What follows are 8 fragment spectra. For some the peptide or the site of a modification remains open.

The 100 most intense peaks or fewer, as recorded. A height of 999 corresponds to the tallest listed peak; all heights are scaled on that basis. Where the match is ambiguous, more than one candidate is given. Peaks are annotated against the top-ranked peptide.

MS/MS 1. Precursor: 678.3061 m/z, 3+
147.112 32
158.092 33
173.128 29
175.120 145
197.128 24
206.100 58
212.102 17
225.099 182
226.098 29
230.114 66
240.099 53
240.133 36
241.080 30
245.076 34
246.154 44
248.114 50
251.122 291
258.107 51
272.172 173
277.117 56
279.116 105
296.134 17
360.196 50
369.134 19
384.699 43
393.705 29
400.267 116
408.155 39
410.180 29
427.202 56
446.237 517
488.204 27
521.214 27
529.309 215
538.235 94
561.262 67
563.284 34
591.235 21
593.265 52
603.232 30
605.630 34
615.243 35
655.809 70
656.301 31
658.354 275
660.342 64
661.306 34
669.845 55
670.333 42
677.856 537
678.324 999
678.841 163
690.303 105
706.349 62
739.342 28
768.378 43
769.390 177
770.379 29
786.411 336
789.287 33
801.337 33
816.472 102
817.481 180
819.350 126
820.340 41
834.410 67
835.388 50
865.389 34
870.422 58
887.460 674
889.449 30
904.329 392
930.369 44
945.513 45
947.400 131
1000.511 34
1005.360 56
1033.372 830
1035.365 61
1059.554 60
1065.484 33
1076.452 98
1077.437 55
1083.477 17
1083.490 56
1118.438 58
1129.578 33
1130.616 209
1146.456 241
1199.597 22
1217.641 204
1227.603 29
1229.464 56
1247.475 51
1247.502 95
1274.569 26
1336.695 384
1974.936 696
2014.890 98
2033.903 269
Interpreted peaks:
- 1033.372: b9
- 887.460: y7
- 904.329: b8
- 786.411: y6
- 658.354: y5
- 1146.456: b10
- 529.309: y4
- 769.390: y6-NH3
- 272.172: y2
- 175.120: y1
- 400.267: y3
- 1247.502: b11
- 1129.578: y9
- 158.092: y1-NH3
- 393.705: y6 2+
Possible identities:
1. (fo)-SDADRDTDEITQEEKPR	55%
2. S(fo)DADRDTDEITQEEKPR	25%
Positional isomers that this scan does not fully resolve.

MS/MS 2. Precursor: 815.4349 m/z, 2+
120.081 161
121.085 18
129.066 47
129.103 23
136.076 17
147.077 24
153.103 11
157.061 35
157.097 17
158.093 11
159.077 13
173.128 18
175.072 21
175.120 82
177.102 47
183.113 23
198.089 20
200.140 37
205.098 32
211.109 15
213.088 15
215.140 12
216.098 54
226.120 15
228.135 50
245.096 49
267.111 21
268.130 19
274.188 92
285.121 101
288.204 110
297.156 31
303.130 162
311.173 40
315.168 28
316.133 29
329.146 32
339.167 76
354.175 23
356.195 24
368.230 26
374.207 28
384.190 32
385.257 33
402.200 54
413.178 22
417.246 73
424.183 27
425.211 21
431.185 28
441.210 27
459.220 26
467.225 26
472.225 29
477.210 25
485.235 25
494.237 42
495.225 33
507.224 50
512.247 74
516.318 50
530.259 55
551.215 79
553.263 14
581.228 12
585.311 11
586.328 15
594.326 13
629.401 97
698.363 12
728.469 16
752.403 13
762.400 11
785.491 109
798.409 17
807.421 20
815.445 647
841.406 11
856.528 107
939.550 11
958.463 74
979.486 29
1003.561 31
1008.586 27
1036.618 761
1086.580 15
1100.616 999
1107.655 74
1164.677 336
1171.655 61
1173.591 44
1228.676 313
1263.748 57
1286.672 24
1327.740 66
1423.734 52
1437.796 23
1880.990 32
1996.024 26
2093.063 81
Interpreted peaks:
- 1100.616: y10
- 1036.618: y10-CH4SO
- 1164.677: y12-CH4SO
- 1228.676: y12
- 303.130: b3
- 288.204: y2
- 785.491: y7
- 856.528: y8
- 285.121: b3-H2O
- 629.401: y5
- 175.120: y1
- 1107.655: y11-CH4SO
- 512.247: b6-H2O
- 417.246: y3
- 1327.740: y13
- 1171.655: y11
- 1263.748: y13-CH4SO
- 530.259: b6
- 216.098: internal SQ
- 402.200: b4
- 516.318: y4
- 228.135: internal QV
- 245.096: internal PM(ox)
- 129.066: internal GA
- 200.140: internal QV-CO
- 157.061: b2-H2O
- 384.190: b4-H2O
- 297.156: internal SQV-H2O
- 1003.561: y9
- 472.225: internal PM(ox)AGV
- 316.133: internal APM(ox)
- 374.207: a4
- 315.168: internal SQV
- 441.210: b5-H2O
- 459.220: b5
- 356.195: internal QVGA
- 147.077: a2
- 129.103: internal VG-CO
- 1437.796: y14-H2O
- 175.072: b2
- 198.089: internal SQ-H2O
- 157.097: internal VG
- 728.469: y6
- 226.120: internal GAP
- 586.328: y11 2+
- 585.311: internal PM(ox)AGVL
- 158.093: y1-NH3
Possible identities:
1. SSQVGAPM(ox)AGVLVELR	99%
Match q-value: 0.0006

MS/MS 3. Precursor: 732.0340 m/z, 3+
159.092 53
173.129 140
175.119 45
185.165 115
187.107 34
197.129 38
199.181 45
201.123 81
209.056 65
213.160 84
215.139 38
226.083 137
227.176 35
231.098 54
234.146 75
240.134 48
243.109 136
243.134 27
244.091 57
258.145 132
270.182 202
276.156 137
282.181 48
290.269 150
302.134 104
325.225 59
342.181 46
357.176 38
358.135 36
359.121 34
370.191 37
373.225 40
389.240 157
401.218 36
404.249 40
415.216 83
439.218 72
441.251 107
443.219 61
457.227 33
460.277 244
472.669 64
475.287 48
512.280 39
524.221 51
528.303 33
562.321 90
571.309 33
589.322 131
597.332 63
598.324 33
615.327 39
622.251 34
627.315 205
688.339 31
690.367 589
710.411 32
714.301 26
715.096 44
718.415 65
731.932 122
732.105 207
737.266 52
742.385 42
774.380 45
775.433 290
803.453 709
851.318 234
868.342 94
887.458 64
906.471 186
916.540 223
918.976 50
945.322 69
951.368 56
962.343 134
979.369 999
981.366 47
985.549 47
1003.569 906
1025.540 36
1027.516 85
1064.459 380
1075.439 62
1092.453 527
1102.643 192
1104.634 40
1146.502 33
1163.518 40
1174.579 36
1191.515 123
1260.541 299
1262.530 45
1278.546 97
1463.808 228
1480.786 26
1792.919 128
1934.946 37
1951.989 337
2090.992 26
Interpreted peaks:
- 979.369: b8
- 1003.569: y9
- 803.453: y7
- 690.367: y6
- 1092.453: b9
- 1064.459: a9
- 1951.989: y17
- 1260.541: b11-H2O
- 460.277: y4
- 851.318: b7
- 916.540: y8
- 1102.643: y10
- 389.240: y3
- 173.129: internal SI-CO
- 276.156: y2
- 226.083: b2-NH3
- 243.109: b2
- 962.343: b8-NH3
- 258.145: y2-H2O
- 589.322: y5
- 1191.515: b10
- 185.165: internal LV-CO
- 302.134: internal TEA
- 1278.546: b11
- 213.160: internal LV
- 415.216: internal LTEA
- 201.123: internal SI
- 1075.439: b9-NH3
- 244.091: internal QD
- 231.098: internal TE
- 918.976: y16 2+
- 985.549: y9-H2O
- 199.181: internal IL-CO
- 357.176: internal ENI
- 197.129: internal LT-H2O
- 215.139: internal LT
- 1934.946: y17-NH3
- 358.135: b3
- 227.176: internal IL
- 187.107: internal VS
- 359.121: internal DEN
- 571.309: y5-H2O
- 243.134: internal LE
- 714.301: b6
- 1480.786: y13
Possible identities:
1. NQDENIDQLVSILTEALEK with a sodium ion in place of a proton (+21.982 Da); the site is not settled	90%

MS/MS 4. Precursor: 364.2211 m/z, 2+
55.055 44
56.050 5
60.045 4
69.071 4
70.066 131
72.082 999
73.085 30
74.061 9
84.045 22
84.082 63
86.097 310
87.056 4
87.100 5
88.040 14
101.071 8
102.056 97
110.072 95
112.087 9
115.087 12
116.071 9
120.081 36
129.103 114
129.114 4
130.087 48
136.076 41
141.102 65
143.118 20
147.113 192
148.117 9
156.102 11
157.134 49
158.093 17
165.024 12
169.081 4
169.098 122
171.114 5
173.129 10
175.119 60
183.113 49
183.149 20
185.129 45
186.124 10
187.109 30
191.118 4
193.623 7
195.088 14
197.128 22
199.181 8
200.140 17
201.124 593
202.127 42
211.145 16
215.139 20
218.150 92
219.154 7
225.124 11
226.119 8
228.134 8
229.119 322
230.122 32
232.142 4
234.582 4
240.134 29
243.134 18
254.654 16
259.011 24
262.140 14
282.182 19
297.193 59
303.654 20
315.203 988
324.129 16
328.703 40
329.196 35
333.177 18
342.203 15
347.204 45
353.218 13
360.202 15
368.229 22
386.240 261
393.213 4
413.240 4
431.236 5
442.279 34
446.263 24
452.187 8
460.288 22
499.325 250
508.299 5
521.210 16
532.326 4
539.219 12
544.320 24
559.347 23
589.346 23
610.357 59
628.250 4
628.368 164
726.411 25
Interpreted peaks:
- 72.082: imm(V)
- 315.203: y3
- 201.124: a2
- 229.119: b2
- 86.097: imm(L/I)
- 386.240: y4
- 499.325: y5
- 147.113: y1
- 628.368: y6
- 70.066: imm(P)
- 169.098: internal AP
- 129.103: y1-H2O
- 102.056: imm(E)
- 218.150: y2
- 141.102: internal AP-CO
- 84.082: imm(K-NH3)
- 297.193: y3-H2O
- 610.357: y6-H2O
- 157.134: internal IA-CO
- 130.087: y1-NH3
- 185.129: internal IA
- 202.127: a2 isotope
- 230.122: b2 isotope
- 73.085: imm(V) isotope
- 240.134: internal APA
- 84.045: imm(E-H2O)
- 368.229: y4-H2O
- 215.139: internal EI-CO
- 282.182: internal IAP
- 243.134: internal EI
- 200.140: y2-H2O
- 342.203: b3
- 353.218: internal IAPA
- 225.124: internal EI-H2O
- 148.117: y1 isotope
- 219.154: y2 isotope
- 193.623: y4 2+
- 87.100: imm(L/I) isotope
- 413.240: b4
Possible identities:
1. VEIAPAK	99%
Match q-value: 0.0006

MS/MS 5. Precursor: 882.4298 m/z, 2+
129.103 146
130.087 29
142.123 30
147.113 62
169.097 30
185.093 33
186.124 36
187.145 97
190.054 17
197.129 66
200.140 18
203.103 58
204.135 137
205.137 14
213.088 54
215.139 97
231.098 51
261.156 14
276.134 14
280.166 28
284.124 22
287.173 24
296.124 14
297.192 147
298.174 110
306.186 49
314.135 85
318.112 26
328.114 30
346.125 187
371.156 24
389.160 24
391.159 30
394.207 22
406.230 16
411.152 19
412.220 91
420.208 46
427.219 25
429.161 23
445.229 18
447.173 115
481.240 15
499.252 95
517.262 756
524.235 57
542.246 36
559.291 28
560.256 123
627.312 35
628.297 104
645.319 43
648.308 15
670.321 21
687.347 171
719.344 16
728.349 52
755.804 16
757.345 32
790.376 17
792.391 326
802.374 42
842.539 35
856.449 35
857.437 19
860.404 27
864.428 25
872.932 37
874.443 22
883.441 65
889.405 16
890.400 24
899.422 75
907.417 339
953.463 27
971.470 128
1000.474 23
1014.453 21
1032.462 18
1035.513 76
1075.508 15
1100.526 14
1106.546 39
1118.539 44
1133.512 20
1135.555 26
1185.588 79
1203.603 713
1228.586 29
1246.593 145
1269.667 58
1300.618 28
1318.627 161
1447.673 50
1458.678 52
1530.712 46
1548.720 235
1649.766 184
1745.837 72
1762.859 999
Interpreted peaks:
- 1762.859: prec
- 517.262: y5
- 1203.603: y11
- 907.417: y8
- 792.391: y7
- 1548.720: y14
- 346.125: internal TED
- 1649.766: y15
- 687.347: internal PAKN(deam)FQ
- 1318.627: y12
- 297.192: internal PAK
- 129.103: y1-H2O
- 1246.593: b11
- 204.135: y2
- 971.470: b9
- 560.256: b5
- 447.173: internal TTED
- 298.174: b3-H2O
- 628.297: y6-NH3
- 187.145: a2
- 215.139: b2
- 499.252: y5-H2O
- 412.220: internal DPAK
- 314.135: internal PDT
- 1185.588: y11-H2O
- 1035.513: y9
- 197.129: b2-H2O
- 147.113: y1
- 203.103: internal TT
- 213.088: internal DP
- 1458.678: b13
- 728.349: b7
- 231.098: internal TE
- 1447.673: y13
- 1530.712: y14-H2O
- 420.208: y4
- 1118.539: b10
- 645.319: y6
- 1106.546: y10
- 872.932: prec-H2O 2+
- 542.246: b5-H2O
- 186.124: y2-H2O
- 856.449: b8
- 627.312: y6-H2O
- 185.093: internal DP-CO
- 169.097: internal PA
- 328.114: internal TED-H2O
- 391.159: internal N(deam)FQ
- 1228.586: b11-H2O
- 130.087: y1-NH3
- 559.291: internal PAKN(deam)F
- 1300.618: y12-H2O
- 953.463: b9-H2O
- 427.219: b4-H2O
- 287.173: y3-H2O
- 371.156: internal PDTG
- 284.124: internal DPA
- 200.140: internal AK
- 445.229: b4
- 889.405: y8-H2O
- 1100.526: b10-H2O
- 276.134: internal FQ
- 205.137: y2 isotope
- 296.124: internal PDT-H2O
Possible identities:
1. ITTEDPAKN(deam)FQPDTGK via the M+1 peak	90%

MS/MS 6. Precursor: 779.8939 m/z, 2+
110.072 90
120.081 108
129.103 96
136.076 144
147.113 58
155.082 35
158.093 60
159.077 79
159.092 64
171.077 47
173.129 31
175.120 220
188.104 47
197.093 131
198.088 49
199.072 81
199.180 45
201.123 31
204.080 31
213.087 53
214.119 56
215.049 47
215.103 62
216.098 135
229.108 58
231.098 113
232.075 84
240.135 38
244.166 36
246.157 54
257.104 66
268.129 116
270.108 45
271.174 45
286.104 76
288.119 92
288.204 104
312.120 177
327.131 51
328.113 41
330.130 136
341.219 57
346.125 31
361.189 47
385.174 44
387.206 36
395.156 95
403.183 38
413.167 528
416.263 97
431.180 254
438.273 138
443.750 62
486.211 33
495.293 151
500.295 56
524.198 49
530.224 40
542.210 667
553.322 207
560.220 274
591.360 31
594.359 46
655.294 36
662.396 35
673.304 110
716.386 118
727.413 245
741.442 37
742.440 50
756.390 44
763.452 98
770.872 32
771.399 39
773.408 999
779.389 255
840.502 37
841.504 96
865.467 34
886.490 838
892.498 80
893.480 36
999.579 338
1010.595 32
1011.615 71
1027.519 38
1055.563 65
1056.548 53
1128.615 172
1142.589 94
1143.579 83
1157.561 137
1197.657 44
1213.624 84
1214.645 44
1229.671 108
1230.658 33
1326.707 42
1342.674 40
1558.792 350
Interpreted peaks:
- 773.408: y6
- 886.490: y7
- 542.210: b5-H2O
- 413.167: b4-H2O
- 1558.792: prec
- 999.579: y8
- 560.220: b5
- 431.180: b4
- 175.120: y1
- 553.322: y4
- 312.120: b3-H2O
- 1128.615: y9
- 136.076: imm(Y)
- 330.130: b3
- 197.093: b2-H2O
- 716.386: y5
- 231.098: internal TE
- 673.304: b6
- 1229.671: y10
- 288.204: y2
- 416.263: y3
- 110.072: imm(H)
- 443.750: y7 2+
- 215.103: b2
- 158.093: y1-NH3
- 500.295: y8 2+
- 213.087: internal TE-H2O
- 271.174: y2-NH3
- 756.390: y6-NH3
- 328.113: internal DTE-H2O
- 403.183: a4
- 655.294: b6-H2O
- 387.206: y6 2+
- 486.211: internal GYHQ
- 346.125: internal DTE
Possible identities:
1. (fo)-VSDTEIIGYHQLR	85%
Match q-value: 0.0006

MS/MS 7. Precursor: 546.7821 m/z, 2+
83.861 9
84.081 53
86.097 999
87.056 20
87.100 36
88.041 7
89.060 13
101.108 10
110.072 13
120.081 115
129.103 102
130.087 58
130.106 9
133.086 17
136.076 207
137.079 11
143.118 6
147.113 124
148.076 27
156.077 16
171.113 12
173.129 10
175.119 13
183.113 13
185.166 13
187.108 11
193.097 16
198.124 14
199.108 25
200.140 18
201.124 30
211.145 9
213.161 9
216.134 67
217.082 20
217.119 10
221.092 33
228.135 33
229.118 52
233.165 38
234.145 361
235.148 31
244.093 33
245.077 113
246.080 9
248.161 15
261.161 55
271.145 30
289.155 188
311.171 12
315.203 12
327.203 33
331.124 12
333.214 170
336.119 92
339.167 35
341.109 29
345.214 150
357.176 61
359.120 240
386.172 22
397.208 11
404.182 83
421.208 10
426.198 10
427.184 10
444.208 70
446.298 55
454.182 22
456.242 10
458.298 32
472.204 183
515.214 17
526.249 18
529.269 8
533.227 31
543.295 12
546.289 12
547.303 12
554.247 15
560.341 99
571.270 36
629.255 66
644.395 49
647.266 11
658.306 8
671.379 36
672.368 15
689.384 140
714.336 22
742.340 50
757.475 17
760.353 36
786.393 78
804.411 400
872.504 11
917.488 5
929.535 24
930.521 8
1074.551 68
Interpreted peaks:
- 86.097: imm(L/I)
- 804.411: y7
- 234.145: y2
- 359.120: internal DEN
- 289.155: b2
- 472.204: internal LDEN
- 333.214: y3
- 689.384: y6
- 147.113: y1
- 120.081: imm(F)
- 245.077: internal DE
- 129.103: y1-H2O
- 560.341: y5
- 404.182: b3
- 216.134: y2-H2O
- 629.255: b5-H2O
- 357.176: internal ENL
- 130.087: y1-NH3
- 261.161: a2
- 446.298: y4
- 84.081: imm(K-NH3)
- 229.118: internal LD
- 742.340: b6-H2O
- 760.353: b6
- 87.100: imm(L/I) isotope
- 671.379: y6-H2O
- 339.167: internal ENL-H2O
- 228.135: internal NL
- 244.093: internal EN
- 327.203: internal NLV
- 533.227: b4
- 235.148: y2 isotope
- 271.145: b2-H2O
- 201.124: internal LD-CO
- 341.109: internal DEN-H2O
- 148.076: a1
- 386.172: b3-H2O
- 87.056: imm(N)
- 217.082: internal DE-CO
- 200.140: internal NL-CO
- 515.214: b4-H2O
- 185.166: internal LV-CO
- 315.203: y3-H2O
- 187.108: internal VS
- 647.266: b5
- 101.108: imm(K)
- 217.119: y2-NH3
- 246.080: internal DE isotope
- 213.161: internal LV
- 130.106: y1-H2O isotope
- 88.041: imm(D)
- 917.488: y8
Possible identities:
1. (fo)-FLDENLVSK	55%

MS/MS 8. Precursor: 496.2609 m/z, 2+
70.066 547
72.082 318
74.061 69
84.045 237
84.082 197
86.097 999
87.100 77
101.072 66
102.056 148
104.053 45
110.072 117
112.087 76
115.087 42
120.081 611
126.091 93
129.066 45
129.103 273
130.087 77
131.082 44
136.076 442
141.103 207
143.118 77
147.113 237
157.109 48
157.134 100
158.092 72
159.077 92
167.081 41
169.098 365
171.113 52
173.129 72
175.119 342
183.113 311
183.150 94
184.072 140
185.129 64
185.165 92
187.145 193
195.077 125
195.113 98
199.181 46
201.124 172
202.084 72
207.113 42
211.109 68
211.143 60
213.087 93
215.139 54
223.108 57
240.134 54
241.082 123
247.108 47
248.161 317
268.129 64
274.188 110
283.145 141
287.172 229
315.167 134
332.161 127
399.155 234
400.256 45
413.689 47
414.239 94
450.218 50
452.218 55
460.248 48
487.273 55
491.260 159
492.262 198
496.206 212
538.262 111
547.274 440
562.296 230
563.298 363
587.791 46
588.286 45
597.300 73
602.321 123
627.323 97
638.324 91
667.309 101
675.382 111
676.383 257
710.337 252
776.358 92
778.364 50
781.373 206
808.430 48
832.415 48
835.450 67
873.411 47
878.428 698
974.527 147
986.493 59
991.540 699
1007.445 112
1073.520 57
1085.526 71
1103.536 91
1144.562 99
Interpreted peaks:
- 86.097: imm(L/I)
- 878.428: y8
- 70.066: imm(P)
- 136.076: imm(Y)
- 547.274: y5
- 129.103: y1-H2O
- 710.337: y6
- 147.113: y1
- 781.373: y7
- 84.082: imm(K-NH3)
- 332.161: internal PAY
- 183.150: a2
- 130.087: y1-NH3
- 87.100: imm(L/I) isotope
- 74.061: imm(T)
- 211.143: b2
- 450.218: y4
Possible identities:
1. IPAYPTSS(fo)K	35%
2. IPAYPTS(fo)SK	35%
3. IPAYPT(fo)SSK	20%
Positional isomers that this scan does not fully resolve.

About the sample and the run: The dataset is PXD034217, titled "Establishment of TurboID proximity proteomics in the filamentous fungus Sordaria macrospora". Sample source (organism): Sordaria macrospora. The study establishes TurboID-based proximity labeling (BioID) in the filamentous fungus Sordaria macrospora, using the STRIPAK complex interactor SCI1 as bait. Four biological replicates of a deletion strain complemented with SCI1-TurboID and four of a control strain expressing free TurboID were biotin-boosted, and biotinylated proteins were affinity-enriched and quantified label-free. The digest was prepared with trypsin. Instrument | Q Exactive HF. Fragment m/z values are singly charged equivalents where a charge could be assigned, and as recorded otherwise.